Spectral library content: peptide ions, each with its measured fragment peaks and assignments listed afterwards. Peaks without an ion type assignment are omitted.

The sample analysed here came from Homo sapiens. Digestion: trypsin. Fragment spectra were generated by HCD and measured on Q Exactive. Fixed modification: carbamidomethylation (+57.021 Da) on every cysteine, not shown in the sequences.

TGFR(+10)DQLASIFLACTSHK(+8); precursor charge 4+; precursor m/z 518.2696
	101.071: 3 imm(Q)
	110.072: 13 imm(H)
	120.081: 100 imm(F)
	131.081: 8 a2
	133.043: 6 imm(C(cam))
	137.116: 5 y1-H2O
	155.128: 5 y1
	157.134: 3 int LA-CO
	159.076: 8 b2
	173.128: 21 int SI-CO
	185.128: 4 int LA
	201.123: 9 int SI
	225.098: 5 int SH
	233.165: 19 int IF-CO
	254.149: 8 int LAS-H2O
	261.160: 9 int IF
	272.160: 3 int LAS
	274.174: 7 y2-H2O
	292.186: 12 y2
	348.191: 4 int SIF
	349.168: 3 b6-H2O++
	356.170: 4 y6++
	379.218: 7 y3
	412.711: 3 y7++
	480.265: 8 y4
	484.745: 6 b9-H2O++
	493.750: 3 b9++
	587.284: 6 b5
	640.294: 18 y5
	687.345: 5 a6
	693.314: 4 y6-H2O
	711.331: 31 y6
	715.338: 14 b6
	824.416: 18 y7
	828.423: 6 b7
	968.481: 8 b9-H2O
	971.483: 14 y8
	986.488: 8 b9
	1099.567: 5 b10
Reliability: secure, 99%

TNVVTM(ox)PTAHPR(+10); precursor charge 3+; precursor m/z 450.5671
	110.072: 9 imm(H)
	171.113: 4 int PT-CO
	171.149: 14 int VV-CO
	185.127: 16 y1
	186.123: 9 int NV-CO
	188.103: 7 a2
	198.087: 7 b2-H2O
	199.071: 8 b2-NH3
	199.108: 5 int PT
	199.144: 6 int VV
	201.124: 5 int VT
	214.118: 4 int NV
	216.098: 63 b2
	231.079: 2 int TM(ox)-H2O
	249.090: 13 int TM(ox)
	252.134: 4 int PTA-H2O
	270.144: 23 int PTA
	282.180: 26 y2
	298.139: 5 b3-NH3
	315.165: 7 b3
	344.691: 20 y6++
	386.209: 8 y7-CH4SO++
	407.204: 6 int PTAH
	418.209: 5 y7++
	419.239: 9 y3
	490.274: 11 y4
	591.323: 11 y5
	670.360: 11 y6-H2O
	688.375: 100 y6
	771.416: 7 y7-CH4SO
	835.404: 4 y7
	872.460: 8 y8-CH4SO
Reliability: secure, 99%

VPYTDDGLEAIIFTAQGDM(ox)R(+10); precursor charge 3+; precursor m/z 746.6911
	102.055: 18 imm(E)
	120.081: 100 imm(F)
	136.075: 16 imm(Y)
	185.128: 13 y1
	268.164: 50 y2-CH4SO
	332.162: 37 y2
	440.213: 15 y4-CH4SO
	477.197: 14 int PYTD
	504.212: 28 y4
	568.269: 27 y5-CH4SO
	592.221: 11 int PYTDD
	632.268: 30 y5
	639.307: 34 y6-CH4SO
	703.305: 38 y6
	740.352: 46 y7-CH4SO
	748.308: 17 b7
	804.352: 41 y7
	887.420: 63 y8-CH4SO
	951.420: 44 y8
	990.438: 41 b9
	1000.505: 25 y9-CH4SO
	1061.474: 54 b10
	1064.504: 17 y9
	1174.561: 26 b11
Reliability: secure, 99%